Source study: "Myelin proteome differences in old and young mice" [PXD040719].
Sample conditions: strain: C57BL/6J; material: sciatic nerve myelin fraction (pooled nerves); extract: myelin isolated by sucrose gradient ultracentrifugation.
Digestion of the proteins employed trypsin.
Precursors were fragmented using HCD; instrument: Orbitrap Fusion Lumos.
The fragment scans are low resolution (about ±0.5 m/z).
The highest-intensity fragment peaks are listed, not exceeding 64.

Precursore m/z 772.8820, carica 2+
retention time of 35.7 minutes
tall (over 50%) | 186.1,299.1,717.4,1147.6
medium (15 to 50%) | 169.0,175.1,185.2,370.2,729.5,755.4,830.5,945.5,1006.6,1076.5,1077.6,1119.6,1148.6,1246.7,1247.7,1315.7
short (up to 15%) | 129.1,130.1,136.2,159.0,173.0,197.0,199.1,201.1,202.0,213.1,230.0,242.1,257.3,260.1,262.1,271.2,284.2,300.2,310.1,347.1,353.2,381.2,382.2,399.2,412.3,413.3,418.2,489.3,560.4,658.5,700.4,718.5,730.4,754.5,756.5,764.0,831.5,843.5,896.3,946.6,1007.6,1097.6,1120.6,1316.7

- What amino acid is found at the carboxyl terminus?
  Arginine [R].

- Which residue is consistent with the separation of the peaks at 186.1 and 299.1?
  That is a gap of 113.0, so it matches leucine or isoleucine (L/I) (residue mass 113.1).

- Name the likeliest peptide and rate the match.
  GQLVAMDLPMAAGDR (confidence 99%)

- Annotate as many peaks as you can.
  169.0 b_2-NH3; 175.1 y_1; 186.1 b_2; 271.2 a_3; 299.1 b_3; 347.1 y_3; 381.2 b_4-NH3; 418.2 y_4; 489.3 y_5; 700.4 y_7-NH3; 717.4 y_7; 718.5 y_7 isotope; 764.0 precursor-H2O++; 830.5 y_8; 831.5 y_8 isotope; 945.5 y_9; 946.6 y_9 isotope; 1076.5 y_10; 1077.6 y_10 isotope; 1147.6 y_11; 1148.6 y_11 isotope; 1246.7 y_12; 1247.7 y_12 isotope

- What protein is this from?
  Sodium channel protein type 7 subunit alpha (Scn7a, B1AYL1), residues 1557 to 1571.

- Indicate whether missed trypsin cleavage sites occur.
  No missed cleavages.

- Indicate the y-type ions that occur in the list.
  y1, y3, y4, y5, y7, y8, y9, y10, y11 and y12.